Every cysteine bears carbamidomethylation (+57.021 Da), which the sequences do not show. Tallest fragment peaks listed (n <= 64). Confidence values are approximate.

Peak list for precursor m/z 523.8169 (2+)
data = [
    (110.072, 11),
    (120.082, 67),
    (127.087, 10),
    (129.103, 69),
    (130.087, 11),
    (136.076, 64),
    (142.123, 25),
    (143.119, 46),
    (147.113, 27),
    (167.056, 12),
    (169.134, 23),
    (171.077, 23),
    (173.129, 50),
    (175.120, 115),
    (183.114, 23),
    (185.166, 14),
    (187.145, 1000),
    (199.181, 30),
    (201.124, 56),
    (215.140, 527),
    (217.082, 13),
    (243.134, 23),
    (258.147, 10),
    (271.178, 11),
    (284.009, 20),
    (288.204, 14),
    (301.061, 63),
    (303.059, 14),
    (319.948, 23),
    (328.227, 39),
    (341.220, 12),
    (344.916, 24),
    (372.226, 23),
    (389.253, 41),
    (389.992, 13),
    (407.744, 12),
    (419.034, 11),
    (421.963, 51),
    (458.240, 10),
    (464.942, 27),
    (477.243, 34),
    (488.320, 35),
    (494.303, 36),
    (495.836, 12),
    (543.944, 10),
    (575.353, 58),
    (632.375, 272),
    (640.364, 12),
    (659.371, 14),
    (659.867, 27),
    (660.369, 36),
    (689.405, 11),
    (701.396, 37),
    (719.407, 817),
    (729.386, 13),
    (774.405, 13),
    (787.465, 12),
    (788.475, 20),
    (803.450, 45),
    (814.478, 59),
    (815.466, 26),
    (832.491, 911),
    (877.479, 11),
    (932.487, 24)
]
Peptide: TLLSGSVTLR
P(correct): 99%
Monoisotopic mass: 1045.6132 Da; Error: +5.8 ppm; Neutral mass: 1045.619 Da; Order not shown by the fragments: T1-L2
Assignments: 175.120 [y1], 288.204 [y2], 389.253 [y3], 488.320 [y4], 575.353 [y5], 632.375 [y6], 719.407 [y7], 832.491 [y8], 215.140 [b2], 328.227 [b3], 271.178 [y2-NH3], 372.226 [y3-NH3], 701.396 [y7-H2O], 814.478 [y8-H2O], 815.466 [y8-NH3], 407.744 [y8-H2O^2+], 640.364 [b7-H2O], 187.145 [a2], 173.129 [internal LS-CO], 183.114 [internal LS-H2O], 201.124 [internal LS], 258.147 [internal LSG]

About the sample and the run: Derived from Homo sapiens. Fragmentation mode: HCD.